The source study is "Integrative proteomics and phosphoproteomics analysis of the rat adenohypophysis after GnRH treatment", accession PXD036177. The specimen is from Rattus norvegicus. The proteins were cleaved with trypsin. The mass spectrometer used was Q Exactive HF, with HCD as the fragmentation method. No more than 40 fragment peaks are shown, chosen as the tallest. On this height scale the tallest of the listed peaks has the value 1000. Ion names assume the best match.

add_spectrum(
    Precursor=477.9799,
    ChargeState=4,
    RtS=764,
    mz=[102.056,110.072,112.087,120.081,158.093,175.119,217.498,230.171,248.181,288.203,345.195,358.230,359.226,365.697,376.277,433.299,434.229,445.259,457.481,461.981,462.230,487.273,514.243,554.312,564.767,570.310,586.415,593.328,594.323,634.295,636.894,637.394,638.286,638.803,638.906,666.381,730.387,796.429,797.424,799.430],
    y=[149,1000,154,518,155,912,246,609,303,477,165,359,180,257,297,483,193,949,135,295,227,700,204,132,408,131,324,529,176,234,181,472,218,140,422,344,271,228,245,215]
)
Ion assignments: imm(E) 102.056 | imm(H) 110.072 | imm(F) 120.081 | whole tag 230.171 | b1 358.230 | y4^2 365.697 | y1 376.277 | y2 433.299 | y5^2 434.229 | parent-64^4 461.981 | parent-64^4 13C 462.230 | b2 487.273 | y6^2 514.243 | y7^2 564.767 | b3-64 570.310 | y3 593.328 | y4 730.387
Plausible peptides:
- (+229.16)-QEM(+15.99)FTC(+57.02)HHC(+57.02)GK(+229.16)	firm
PTMs: a TMT 6/10/11-plex tag on the N-terminus, oxidation on M3, carbamidomethylation on C6, carbamidomethylation on C9 and a TMT 6/10/11-plex tag on K11
Molecular formula: C74[13C]8H127N21[15N]2O23S3
Theoretical neutral mass: 1907.8846 Da
Precursor mass error: +3.1 ppm
Backbone bonds with an ion: 9 of 10
Taxon: Rattus norvegicus
Order not shown by the fragments: M3-F4